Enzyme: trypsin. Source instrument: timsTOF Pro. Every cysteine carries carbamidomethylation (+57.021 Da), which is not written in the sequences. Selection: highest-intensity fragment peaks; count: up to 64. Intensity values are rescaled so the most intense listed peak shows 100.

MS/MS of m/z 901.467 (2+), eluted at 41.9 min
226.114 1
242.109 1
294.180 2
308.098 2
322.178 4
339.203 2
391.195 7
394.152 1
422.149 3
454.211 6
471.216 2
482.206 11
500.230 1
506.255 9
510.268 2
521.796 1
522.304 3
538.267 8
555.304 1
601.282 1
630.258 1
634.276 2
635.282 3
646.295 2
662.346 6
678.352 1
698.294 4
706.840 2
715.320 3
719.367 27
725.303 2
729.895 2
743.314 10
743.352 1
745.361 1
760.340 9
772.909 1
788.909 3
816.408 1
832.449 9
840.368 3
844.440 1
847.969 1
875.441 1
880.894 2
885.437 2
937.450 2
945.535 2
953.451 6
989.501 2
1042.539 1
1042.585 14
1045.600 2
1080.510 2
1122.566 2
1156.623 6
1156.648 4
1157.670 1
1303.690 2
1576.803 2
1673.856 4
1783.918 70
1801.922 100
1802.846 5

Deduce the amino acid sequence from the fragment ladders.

A neutral mass of 1800.919 Da follows from the precursor at m/z 901.467 with charge 2+.

With water plus a proton (19.018) as the starting point, the y ladder from the C-terminus reads:
y? 506.255: +487.237 = residues left unassigned
y? 662.346: +156.091 = possibly R, or G + V
y? 719.367: +57.021 = G
y? 832.449: +113.082 = L/I
y? 945.535: +113.086 = L/I
y? 1042.585: +97.050 = P
y? 1156.623: +114.038 = N
y? 1303.690: +147.067 = F
y? 1576.803: +273.113 = possibly C(+57.02) + L/I, or S + W
y? 1673.856: +97.053 = P
From the final y ion to the whole peptide (MH+): 128.07 = Q

b series, N-terminal residue first, counted from a proton (1.007):
b2 226.114: +225.107 = possibly P + Q
b3 339.203: +113.089 = L/I
b5 646.295: +307.092 = possibly C(+57.02) + F
b6 760.340: +114.045 = N

The complement of y 1303.690 lies 160.04 from b 339.203: C(+57.02)

Putting the steps together: QPLCFNPLLG[156.091 Da][487.237 Da]. This is not a full sequence. Any L could be I.

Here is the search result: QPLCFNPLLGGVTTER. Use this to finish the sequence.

Gap 156.091 -> GV (156.090)
Gap 487.237 -> TTER (487.239)
Its calculated mass is 1800.919 Da, and the precursor gives 1800.919.

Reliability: very high, 99%
Fragment annotation: y4 506.255; y6 662.346; y7 719.367; y8 832.449; y9 945.535; y10 1042.585; y10++ 521.796; y11 1156.623; y12 1303.690; y14 1576.803; y14++ 788.909; y15 1673.856; b2 226.114; b3 339.203; b5 646.295; b6 760.340; b3-NH3 322.178; b4-NH3 482.206; b6-NH3 743.314; b7-NH3 840.368; b8-NH3 953.451; b10-H2O 1122.566; precursor 1801.922; int(CFN) 422.149